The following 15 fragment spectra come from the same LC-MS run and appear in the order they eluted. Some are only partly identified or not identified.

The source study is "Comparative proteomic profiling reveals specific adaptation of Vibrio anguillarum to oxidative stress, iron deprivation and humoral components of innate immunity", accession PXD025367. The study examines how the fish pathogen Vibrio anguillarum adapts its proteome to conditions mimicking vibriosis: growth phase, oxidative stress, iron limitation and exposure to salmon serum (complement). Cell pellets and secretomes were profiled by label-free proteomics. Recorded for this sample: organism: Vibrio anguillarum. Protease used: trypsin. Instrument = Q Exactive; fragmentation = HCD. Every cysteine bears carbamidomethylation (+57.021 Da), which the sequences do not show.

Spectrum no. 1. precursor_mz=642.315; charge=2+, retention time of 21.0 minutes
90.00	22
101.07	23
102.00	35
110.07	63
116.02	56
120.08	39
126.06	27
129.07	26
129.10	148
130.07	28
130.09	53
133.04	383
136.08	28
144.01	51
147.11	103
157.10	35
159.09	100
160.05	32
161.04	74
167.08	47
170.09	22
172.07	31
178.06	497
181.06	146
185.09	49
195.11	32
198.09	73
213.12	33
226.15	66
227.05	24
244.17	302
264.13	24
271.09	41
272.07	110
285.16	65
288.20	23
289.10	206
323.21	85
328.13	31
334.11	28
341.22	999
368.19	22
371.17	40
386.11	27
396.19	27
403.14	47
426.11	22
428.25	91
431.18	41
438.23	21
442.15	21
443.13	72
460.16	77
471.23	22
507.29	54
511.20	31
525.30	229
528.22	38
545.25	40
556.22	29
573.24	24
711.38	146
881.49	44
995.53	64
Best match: CQNGIWPSPPK
Certainty: firm, 99%
Also possible: none found
Identified fragments: 147.11 (y1 +K), 244.17 (y2 +P), 341.22 (y3 +P), 428.25 (y4 +S), 525.30 (y5 +P), 711.38 (y6 +W), 881.49 (y8 +GI), 995.53 (y9 +N), 289.10 (b2 +CQ), 403.14 (b3 +N), 460.16 (b4 +G), 573.24 (b5 +I), 129.10 (y1-H2O), 130.09 (y1-NH3), 226.15 (y2-H2O), 323.21 (y3-H2O), 507.29 (y5-H2O), 271.09 (b2-H2O), 272.07 (b2-NH3), 386.11 (b3-NH3), 442.15 (b4-H2O), 443.13 (b4-NH3), 556.22 (b5-NH3), 133.04 (a1), 545.25 (a5), 157.10 (int PS-CO), 167.08 (int PS-H2O), 172.07 (int NG), 185.09 (int PS), 195.11 (int PP), 285.16 (int NGI), 371.17 (int WPS), 471.23 (int NGIW), 101.07 (immonium Q), 159.09 (immonium W)

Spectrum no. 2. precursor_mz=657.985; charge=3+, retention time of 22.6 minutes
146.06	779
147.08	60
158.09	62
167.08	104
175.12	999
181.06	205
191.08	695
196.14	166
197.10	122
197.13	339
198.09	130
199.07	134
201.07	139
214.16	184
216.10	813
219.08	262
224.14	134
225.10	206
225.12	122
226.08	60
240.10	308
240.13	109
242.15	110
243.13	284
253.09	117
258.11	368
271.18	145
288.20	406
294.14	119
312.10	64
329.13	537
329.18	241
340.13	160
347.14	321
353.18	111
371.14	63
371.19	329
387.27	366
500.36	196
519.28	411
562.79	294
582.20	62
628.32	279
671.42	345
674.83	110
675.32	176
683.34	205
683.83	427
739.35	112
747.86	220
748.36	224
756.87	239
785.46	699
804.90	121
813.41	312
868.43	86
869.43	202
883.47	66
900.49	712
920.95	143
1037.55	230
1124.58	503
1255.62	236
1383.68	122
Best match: MSQLEQMSHDNGNLVLR
Certainty: firm, 99%
Also possible: none found
Identified fragments: 175.12 (y1 +R), 288.20 (y2 +L), 387.27 (y3 +V), 500.36 (y4 +L), 671.42 (y6 +GN), 785.46 (y7 +N), 900.49 (y8 +D), 1037.55 (y9 +H), 519.28 (y9^2), 1124.58 (y10 +S), 562.79 (y10^2), 1255.62 (y11 +M), 628.32 (y11^2), 1383.68 (y12 +Q), 756.87 (y13^2 +E), 813.41 (y14^2 +L), 920.95 (y16^2 +SQ), 219.08 (b2 +MS), 347.14 (b3 +Q), 158.09 (y1-NH3), 271.18 (y2-NH3), 883.47 (y8-NH3), 683.34 (y12-H2O^2), 683.83 (y12-NH3^2), 747.86 (y13-H2O^2), 748.36 (y13-NH3^2), 804.90 (y14-NH3^2), 868.43 (y15-H2O^2), 201.07 (b2-H2O), 329.13 (b3-H2O), 191.08 (a2), 197.10 (int SH-CO), 198.09 (int SQ-H2O), 214.16 (int QL-CO), 216.10 (int SQ), 225.10 (int SH), 225.12 (int LE-H2O), 240.10 (int EQ-H2O), 242.15 (int QL), 243.13 (int LE), 253.09 (int HD), 258.11 (int EQ), 329.18 (int SQL), 340.13 (int SHD), 353.18 (int QLE-H2O), 371.19 (int QLE)

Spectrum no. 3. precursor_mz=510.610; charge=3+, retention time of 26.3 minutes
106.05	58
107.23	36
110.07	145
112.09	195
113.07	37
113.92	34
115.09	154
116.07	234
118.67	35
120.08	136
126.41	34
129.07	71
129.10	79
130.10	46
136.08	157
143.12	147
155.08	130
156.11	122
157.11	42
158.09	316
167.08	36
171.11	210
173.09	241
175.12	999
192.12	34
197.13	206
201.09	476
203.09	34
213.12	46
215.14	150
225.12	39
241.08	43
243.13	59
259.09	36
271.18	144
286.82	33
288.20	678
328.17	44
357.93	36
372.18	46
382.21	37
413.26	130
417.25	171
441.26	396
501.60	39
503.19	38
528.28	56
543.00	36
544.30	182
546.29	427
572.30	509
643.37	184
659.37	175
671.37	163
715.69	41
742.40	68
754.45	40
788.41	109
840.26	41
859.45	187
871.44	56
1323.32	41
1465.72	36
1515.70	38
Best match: RNGLMVAEIEELR
Certainty: firm, 99%
Also possible: none found
Identified fragments: 175.12 (y1 +R), 288.20 (y2 +L), 417.25 (y3 +E), 546.29 (y4 +E), 659.37 (y5 +I), 788.41 (y6 +E), 859.45 (y7 +A), 328.17 (b3 +RNG), 441.26 (b4 +L), 572.30 (b5 +M), 671.37 (b6 +V), 742.40 (b7 +A), 871.44 (b8 +E), 157.11 (y1-H2O), 158.09 (y1-NH3), 271.18 (y2-NH3), 528.28 (y4-H2O), 413.26 (a4), 544.30 (a5), 643.37 (a6), 143.12 (int GL-CO), 171.11 (int GL), 173.09 (int AE-CO), 201.09 (int AE), 215.14 (int EI-CO), 225.12 (int EI-H2O), 241.08 (int EE-H2O), 243.13 (int EI), 259.09 (int EE), 372.18 (int EIE), 112.09 (immonium R-NH3)

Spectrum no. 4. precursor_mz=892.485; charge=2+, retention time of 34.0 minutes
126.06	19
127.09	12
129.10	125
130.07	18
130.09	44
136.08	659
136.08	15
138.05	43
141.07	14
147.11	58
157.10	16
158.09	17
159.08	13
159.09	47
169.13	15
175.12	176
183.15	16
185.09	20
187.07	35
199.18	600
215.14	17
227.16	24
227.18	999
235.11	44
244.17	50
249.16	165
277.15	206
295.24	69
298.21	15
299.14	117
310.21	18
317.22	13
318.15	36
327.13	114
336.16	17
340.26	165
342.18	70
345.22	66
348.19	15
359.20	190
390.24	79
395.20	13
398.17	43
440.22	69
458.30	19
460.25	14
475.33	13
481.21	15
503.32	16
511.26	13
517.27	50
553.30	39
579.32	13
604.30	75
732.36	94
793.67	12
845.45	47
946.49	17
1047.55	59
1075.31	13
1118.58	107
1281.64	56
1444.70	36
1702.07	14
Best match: LLIYYATTLQSGTPSR
Certainty: firm, 99%
Also possible: none found
Identified fragments: 175.12 (y1 +R), 359.20 (y3 +PS), 460.25 (y4 +T), 517.27 (y5 +G), 604.30 (y6 +S), 732.36 (y7 +Q), 845.45 (y8 +L), 946.49 (y9 +T), 1047.55 (y10 +T), 1118.58 (y11 +A), 1281.64 (y12 +Y), 1444.70 (y13 +Y), 227.18 (b2 +LL), 340.26 (b3 +I), 503.32 (b4 +Y), 158.09 (y1-NH3), 342.18 (y3-NH3), 199.18 (a2), 475.33 (a4), 141.07 (int GT-H2O), 157.10 (int PS-CO), 159.08 (int GT), 185.09 (int PS), 215.14 (int TL), 235.11 (int YA), 249.16 (int IY-CO), 277.15 (int IY), 299.14 (int YY-CO), 318.15 (int YAT-H2O), 327.13 (int YY), 336.16 (int YAT), 390.24 (int LIY), 398.17 (int YYA), 440.22 (int IYY), 511.26 (int IYYA), 553.30 (int LIYY), 136.08 (immonium Y)

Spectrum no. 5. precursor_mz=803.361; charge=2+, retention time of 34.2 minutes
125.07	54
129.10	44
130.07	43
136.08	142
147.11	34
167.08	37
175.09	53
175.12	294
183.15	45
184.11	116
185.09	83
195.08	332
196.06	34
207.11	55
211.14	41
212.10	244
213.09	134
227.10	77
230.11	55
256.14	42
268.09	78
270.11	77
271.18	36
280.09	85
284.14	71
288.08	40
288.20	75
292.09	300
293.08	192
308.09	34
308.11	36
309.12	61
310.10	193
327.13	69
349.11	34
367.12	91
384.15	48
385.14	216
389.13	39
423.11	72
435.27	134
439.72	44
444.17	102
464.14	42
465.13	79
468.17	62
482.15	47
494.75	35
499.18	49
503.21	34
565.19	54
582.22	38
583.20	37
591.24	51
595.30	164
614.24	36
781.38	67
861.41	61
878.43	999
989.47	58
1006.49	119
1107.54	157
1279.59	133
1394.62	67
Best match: NPDGDTQPWCFIR
Certainty: firm, 99%
Also possible: none found
Identified fragments: 175.12 (y1 +R), 288.20 (y2 +I), 435.27 (y3 +F), 595.30 (y4 +C), 781.38 (y5 +W), 878.43 (y6 +P), 439.72 (y6^2), 1006.49 (y7 +Q), 1107.54 (y8 +T), 1279.59 (y10 +GD), 1394.62 (y11 +D), 212.10 (b2 +NP), 327.13 (b3 +D), 384.15 (b4 +G), 499.18 (b5 +D), 271.18 (y2-NH3), 861.41 (y6-NH3), 989.47 (y7-NH3), 195.08 (b2-NH3), 309.12 (b3-H2O), 310.10 (b3-NH3), 367.12 (b4-NH3), 482.15 (b5-NH3), 582.22 (b6-H2O), 583.20 (b6-NH3), 184.11 (a2), 185.09 (int PD-CO), 213.09 (int PD), 230.11 (int TQ), 256.14 (int PW-CO), 270.11 (int PDG), 284.14 (int PW), 288.08 (int DGD), 308.11 (int CF), 385.14 (int PDGD), 389.13 (int DGDT), 444.17 (int PWC), 591.24 (int PWCF), 614.24 (int PDGDTQ)

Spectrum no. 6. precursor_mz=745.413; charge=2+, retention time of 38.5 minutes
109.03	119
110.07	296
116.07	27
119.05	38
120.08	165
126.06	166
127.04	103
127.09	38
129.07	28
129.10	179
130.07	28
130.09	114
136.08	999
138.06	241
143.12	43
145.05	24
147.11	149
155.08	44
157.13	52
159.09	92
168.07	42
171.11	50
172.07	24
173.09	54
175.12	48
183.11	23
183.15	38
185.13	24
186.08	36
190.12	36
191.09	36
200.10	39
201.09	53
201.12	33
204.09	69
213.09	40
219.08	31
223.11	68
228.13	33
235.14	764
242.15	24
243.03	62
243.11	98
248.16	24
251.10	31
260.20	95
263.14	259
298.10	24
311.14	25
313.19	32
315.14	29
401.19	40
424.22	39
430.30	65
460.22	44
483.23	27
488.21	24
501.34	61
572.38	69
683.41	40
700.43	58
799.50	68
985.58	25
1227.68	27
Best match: YVAGNWVQAAGLLK
Certainty: firm, 99%
Also possible: none found
Identified fragments: 147.11 (y1 +K), 260.20 (y2 +L), 430.30 (y4 +GL), 501.34 (y5 +A), 572.38 (y6 +A), 700.43 (y7 +Q), 799.50 (y8 +V), 985.58 (y9 +W), 1227.68 (y12 +AGN), 263.14 (b2 +YV), 129.10 (y1-H2O), 130.09 (y1-NH3), 683.41 (y7-NH3), 488.21 (b5-NH3), 235.14 (a2), 129.07 (int AG), 143.12 (int VA-CO), 171.11 (int VA), 172.07 (int GN), 200.10 (int QA), 228.13 (int VQ), 242.15 (int AGL), 243.11 (int AGN), 313.19 (int AAGL), 136.08 (immonium Y), 159.09 (immonium W)

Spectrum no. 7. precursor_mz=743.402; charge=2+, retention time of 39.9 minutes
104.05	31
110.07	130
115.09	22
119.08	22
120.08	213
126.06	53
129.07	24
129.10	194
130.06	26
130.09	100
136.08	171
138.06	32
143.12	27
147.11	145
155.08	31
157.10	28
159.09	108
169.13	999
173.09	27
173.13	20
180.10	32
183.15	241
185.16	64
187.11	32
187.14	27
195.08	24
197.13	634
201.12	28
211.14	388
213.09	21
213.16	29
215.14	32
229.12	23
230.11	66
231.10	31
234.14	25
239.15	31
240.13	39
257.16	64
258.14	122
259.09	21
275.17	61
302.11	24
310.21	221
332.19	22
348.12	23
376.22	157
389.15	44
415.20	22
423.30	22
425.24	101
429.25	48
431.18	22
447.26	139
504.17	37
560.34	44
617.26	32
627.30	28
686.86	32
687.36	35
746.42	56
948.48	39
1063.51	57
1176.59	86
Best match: IPVLDSDWLATQK
Certainty: firm, 99%
Also possible: none found
Identified fragments: 147.11 (y1 +K), 275.17 (y2 +Q), 376.22 (y3 +T), 447.26 (y4 +A), 560.34 (y5 +L), 746.42 (y6 +W), 948.48 (y8 +SD), 1063.51 (y9 +D), 1176.59 (y10 +L), 686.86 (y12^2 +PV), 211.14 (b2 +IP), 310.21 (b3 +V), 423.30 (b4 +L), 129.10 (y1-H2O), 130.09 (y1-NH3), 257.16 (y2-H2O), 258.14 (y2-NH3), 429.25 (y4-H2O), 183.15 (a2), 389.15 (int SDW), 415.20 (int DWL), 425.24 (int PVLD), 431.18 (int LDSD), 504.17 (int DSDW), 627.30 (int PVLDSD), 159.09 (immonium W), 687.36 (y12^2 13C)

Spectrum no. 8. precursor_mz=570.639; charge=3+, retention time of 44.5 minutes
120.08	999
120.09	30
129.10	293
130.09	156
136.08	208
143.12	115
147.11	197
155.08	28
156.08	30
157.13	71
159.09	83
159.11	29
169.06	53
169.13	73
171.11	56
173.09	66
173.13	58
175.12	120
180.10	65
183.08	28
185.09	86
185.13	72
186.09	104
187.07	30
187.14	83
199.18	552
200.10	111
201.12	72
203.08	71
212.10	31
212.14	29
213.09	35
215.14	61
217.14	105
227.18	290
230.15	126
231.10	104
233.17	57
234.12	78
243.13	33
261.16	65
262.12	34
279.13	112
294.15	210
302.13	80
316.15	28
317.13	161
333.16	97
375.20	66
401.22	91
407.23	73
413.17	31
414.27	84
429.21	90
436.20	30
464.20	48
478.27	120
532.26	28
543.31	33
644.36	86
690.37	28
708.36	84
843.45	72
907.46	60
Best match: ILMANFLAQTEALM(ox)K
Certainty: firm, 99%
Also possible: none found
Identified fragments: 147.11 (y1 +K), 294.15 (y2 +M(ox)), 407.23 (y3 +L), 478.27 (y4 +A), 708.36 (y6 +TE), 907.46 (y8 +AQ), 227.18 (b2 +IL), 690.37 (b6), 129.10 (y1-H2O), 130.09 (y1-NH3), 230.15 (y2-CH4SO), 414.27 (y4-CH4SO), 543.31 (y5-CH4SO), 644.36 (y6-CH4SO), 843.45 (y8-CH4SO), 199.18 (a2), 157.13 (int LA-CO), 185.13 (int LA), 186.09 (int AN), 200.10 (int AQ), 203.08 (int MA), 213.09 (int TE-H2O), 231.10 (int TE), 233.17 (int FL-CO), 234.12 (int NF-CO), 261.16 (int FL), 262.12 (int NF), 302.13 (int TEA), 317.13 (int MAN), 333.16 (int ANF), 375.20 (int NFL), 464.20 (int MANF), 120.08 (immonium F)

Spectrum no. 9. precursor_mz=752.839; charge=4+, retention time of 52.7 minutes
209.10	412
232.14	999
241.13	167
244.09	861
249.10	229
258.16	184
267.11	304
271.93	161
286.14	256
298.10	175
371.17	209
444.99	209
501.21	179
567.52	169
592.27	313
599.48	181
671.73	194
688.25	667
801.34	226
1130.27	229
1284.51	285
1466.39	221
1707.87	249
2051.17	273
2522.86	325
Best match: HECGGFLVADQWVMSAAHCFLSGSEGR
Certainty: tentative, 60%
Also possible: none found
Identified fragments: 232.14 (y2 +GR), 592.27 (y6), 267.11 (b2 +HE), 688.25 (b6), 801.34 (b7 +L), 249.10 (b2-H2O), 286.14 (int VAD), 501.21 (int ADQW)

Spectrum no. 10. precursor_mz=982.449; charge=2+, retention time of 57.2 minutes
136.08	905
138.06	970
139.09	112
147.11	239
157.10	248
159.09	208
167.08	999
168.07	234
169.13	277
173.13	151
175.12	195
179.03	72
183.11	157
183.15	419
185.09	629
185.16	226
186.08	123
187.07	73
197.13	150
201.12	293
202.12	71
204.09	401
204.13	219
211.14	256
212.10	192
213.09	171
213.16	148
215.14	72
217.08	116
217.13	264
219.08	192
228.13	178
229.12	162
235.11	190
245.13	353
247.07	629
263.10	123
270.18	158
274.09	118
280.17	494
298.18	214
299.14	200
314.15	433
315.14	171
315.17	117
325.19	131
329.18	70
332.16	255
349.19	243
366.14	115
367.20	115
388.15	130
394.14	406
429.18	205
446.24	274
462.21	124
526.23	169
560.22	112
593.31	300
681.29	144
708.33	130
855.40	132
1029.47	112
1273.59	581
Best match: MDFPSIPFSSFDFNQGK
Certainty: firm, 99%
Also possible: none found
Identified fragments: 147.11 (y1 +K), 204.13 (y2 +G), 446.24 (y4 +NQ), 593.31 (y5 +F), 708.33 (y6 +D), 855.40 (y7 +F), 1029.47 (y9 +SS), 1273.59 (y11 +PF), 247.07 (b2 +MD), 394.14 (b3 +F), 315.17 (y3-NH3), 560.22 (b5-H2O), 219.08 (a2), 280.17 (int PSI-H2O), 298.18 (int PSI), 314.15 (int FPS-H2O), 332.16 (int FPS), 681.29 (int PFSSFD)

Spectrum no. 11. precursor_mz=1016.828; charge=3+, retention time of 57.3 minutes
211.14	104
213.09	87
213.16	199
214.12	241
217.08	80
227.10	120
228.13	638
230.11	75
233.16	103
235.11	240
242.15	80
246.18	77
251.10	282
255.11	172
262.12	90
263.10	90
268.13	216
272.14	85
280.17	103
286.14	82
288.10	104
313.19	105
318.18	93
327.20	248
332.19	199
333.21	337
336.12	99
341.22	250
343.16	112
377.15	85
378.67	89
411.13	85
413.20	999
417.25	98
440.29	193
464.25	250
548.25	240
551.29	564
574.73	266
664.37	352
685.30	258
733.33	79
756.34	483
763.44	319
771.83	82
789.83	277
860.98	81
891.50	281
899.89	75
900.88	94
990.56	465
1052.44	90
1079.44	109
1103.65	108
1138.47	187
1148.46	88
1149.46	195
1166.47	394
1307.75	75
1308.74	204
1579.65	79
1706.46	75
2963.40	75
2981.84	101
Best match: DRFEHACYSPTVDYGFIVQVISMSVK
Certainty: firm, 99%
Also possible: none found
Identified fragments: 246.18 (y2 +VK), 333.21 (y3 +S), 464.25 (y4 +M), 551.29 (y5 +S), 664.37 (y6 +I), 763.44 (y7 +V), 891.50 (y8 +Q), 990.56 (y9 +V), 1103.65 (y10 +I), 1307.75 (y12 +GF), 272.14 (b2 +DR), 548.25 (b4 +FE), 685.30 (b5 +H), 343.16 (b5^2), 756.34 (b6 +A), 378.67 (b6^2), 1079.44 (b8 +CY), 1166.47 (b9 +S), 789.83 (b13^2), 255.11 (b2-NH3), 1148.46 (b9-H2O), 574.73 (b9-H2O^2), 1138.47 (a9), 213.16 (int IV), 228.13 (int VQ), 251.10 (int YS), 268.13 (int SPT-H2O), 286.14 (int SPT), 318.18 (int GFI), 327.20 (int VQV), 336.12 (int DYG), 341.22 (int IVQ), 411.13 (int CYS), 413.20 (int PTVD), 417.25 (int GFIV), 440.29 (int IVQV)

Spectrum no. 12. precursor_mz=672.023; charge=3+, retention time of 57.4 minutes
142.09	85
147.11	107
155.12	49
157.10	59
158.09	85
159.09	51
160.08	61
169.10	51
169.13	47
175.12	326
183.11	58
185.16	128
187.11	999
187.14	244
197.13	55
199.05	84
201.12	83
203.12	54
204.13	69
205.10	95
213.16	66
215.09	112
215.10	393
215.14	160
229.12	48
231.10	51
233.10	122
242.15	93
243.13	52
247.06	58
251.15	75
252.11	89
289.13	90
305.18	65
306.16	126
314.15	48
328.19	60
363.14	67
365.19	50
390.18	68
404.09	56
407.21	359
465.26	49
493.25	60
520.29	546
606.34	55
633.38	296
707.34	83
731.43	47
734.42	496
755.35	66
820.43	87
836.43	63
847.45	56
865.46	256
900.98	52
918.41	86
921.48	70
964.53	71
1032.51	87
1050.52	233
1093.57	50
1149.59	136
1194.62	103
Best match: DVIQNHLTEVMTLLTMR
Certainty: firm, 99%
Also possible: none found
Identified fragments: 175.12 (y1 +R), 306.16 (y2 +M), 407.21 (y3 +T), 520.29 (y4 +L), 633.38 (y5 +L), 734.42 (y6 +T), 865.46 (y7 +M), 964.53 (y8 +V), 1093.57 (y9 +E), 1194.62 (y10 +T), 215.10 (b2 +DV), 328.19 (b3 +I), 707.34 (b6 +QNH), 820.43 (b7 +L), 921.48 (b8 +T), 1050.52 (b9 +E), 1149.59 (b10 +V), 158.09 (y1-NH3), 289.13 (y2-NH3), 390.18 (y3-NH3), 847.45 (y7-H2O), 1032.51 (b9-H2O), 187.11 (a2), 185.16 (int VI-CO), 187.14 (int LT-CO), 197.13 (int LT-H2O), 201.12 (int EV-CO), 205.10 (int MT-CO), 213.16 (int VI), 215.09 (int MT-H2O), 215.14 (int LT), 229.12 (int EV), 231.10 (int TE), 233.10 (int MT), 242.15 (int IQ), 251.15 (int HL), 252.11 (int NH), 365.19 (int NHL), 493.25 (int IQNH)

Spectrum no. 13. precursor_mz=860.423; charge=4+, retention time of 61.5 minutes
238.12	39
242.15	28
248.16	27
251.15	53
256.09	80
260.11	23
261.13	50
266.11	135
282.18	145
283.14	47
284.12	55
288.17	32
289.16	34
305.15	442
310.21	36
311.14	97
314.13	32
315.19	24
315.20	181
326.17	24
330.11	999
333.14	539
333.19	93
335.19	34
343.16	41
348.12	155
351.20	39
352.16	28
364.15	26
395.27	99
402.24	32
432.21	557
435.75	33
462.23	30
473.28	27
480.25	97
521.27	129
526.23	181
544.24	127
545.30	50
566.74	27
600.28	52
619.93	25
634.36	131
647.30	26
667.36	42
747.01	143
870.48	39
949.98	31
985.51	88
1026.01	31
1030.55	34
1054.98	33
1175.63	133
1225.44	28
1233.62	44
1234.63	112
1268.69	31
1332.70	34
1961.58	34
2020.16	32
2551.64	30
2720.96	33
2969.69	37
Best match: EAM(ox)LTILNDLHEDDYFGIVTFDHVISTWK
Certainty: good, 90%
Also possible: none found
Identified fragments: 333.19 (y2 +WK), 521.27 (y4 +ST), 634.36 (y5 +I), 870.48 (y7 +HV), 435.75 (y7^2), 985.51 (y8 +D), 1233.62 (y10 +TF), 1332.70 (y11 +V), 348.12 (b3 +EAM(ox)), 284.12 (b3-CH4SO), 330.11 (b3-H2O), 544.24 (b5-H2O), 343.16 (int LND), 352.16 (int DHV), 364.15 (int TFD)

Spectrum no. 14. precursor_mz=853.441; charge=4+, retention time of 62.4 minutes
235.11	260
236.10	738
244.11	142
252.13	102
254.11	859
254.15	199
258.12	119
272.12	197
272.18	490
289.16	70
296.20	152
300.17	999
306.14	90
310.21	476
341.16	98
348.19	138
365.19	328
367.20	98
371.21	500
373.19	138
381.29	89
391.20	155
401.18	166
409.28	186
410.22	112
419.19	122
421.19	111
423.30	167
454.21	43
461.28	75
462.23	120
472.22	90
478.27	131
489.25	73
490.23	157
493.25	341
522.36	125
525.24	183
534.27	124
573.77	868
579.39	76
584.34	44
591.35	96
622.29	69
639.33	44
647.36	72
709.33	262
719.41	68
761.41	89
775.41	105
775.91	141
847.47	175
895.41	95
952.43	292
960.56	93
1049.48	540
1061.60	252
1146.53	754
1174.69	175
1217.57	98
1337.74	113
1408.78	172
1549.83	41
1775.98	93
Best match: VPVLLGVTNHEFGWILPSSFAPPGWSEGFNR
Certainty: firm, 99%
Also possible: none found
Identified fragments: 289.16 (y2 +NR), 493.25 (y4 +GF), 622.29 (y5 +E), 709.33 (y6 +S), 895.41 (y7 +W), 952.43 (y8 +G), 1049.48 (y9 +P), 525.24 (y9^2), 1146.53 (y10 +P), 573.77 (y10^2), 1217.57 (y11 +A), 296.20 (b3 +VPV), 409.28 (b4 +L), 522.36 (b5 +L), 579.39 (b6 +G), 1549.83 (b14), 775.41 (b14^2), 1775.98 (b16 +IL), 381.29 (a4), 252.13 (int PPG), 254.11 (int PSS-H2O), 272.12 (int PSS), 306.14 (int SFA), 310.21 (int PVL), 341.16 (int PGW), 419.19 (int PSSF), 423.30 (int PVLL), 490.23 (int PSSFA), 775.91 (b14^2 13C)

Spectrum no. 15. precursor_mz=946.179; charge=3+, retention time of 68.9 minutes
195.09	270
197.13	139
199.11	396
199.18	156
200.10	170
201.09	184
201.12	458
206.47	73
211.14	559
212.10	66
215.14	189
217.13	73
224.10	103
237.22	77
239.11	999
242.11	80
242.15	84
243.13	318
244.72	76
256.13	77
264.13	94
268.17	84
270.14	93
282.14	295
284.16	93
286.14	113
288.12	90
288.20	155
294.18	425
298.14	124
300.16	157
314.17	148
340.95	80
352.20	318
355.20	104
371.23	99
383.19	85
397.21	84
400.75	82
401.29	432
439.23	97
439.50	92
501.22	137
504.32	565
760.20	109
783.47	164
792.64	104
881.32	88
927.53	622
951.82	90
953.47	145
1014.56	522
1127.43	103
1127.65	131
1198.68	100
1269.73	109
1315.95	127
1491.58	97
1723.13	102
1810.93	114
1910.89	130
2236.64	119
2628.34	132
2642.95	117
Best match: THISVTGEQLASTIEAAISGSPLGDLLR
Certainty: good, 90%
Also possible: none found
Identified fragments: 288.20 (y2 +LR), 401.29 (y3 +L), 783.47 (y7), 927.53 (y9 +GS), 1014.56 (y10 +S), 1127.65 (y11 +I), 1198.68 (y12 +A), 239.11 (b2 +TH), 352.20 (b3 +I), 439.23 (b4 +S), 953.47 (b9), 224.10 (int GSP-H2O), 242.11 (int GSP), 268.17 (int PLG), 286.14 (int LGD), 288.12 (int TGE), 314.17 (int IEA), 355.20 (int GSPL), 383.19 (int PLGD)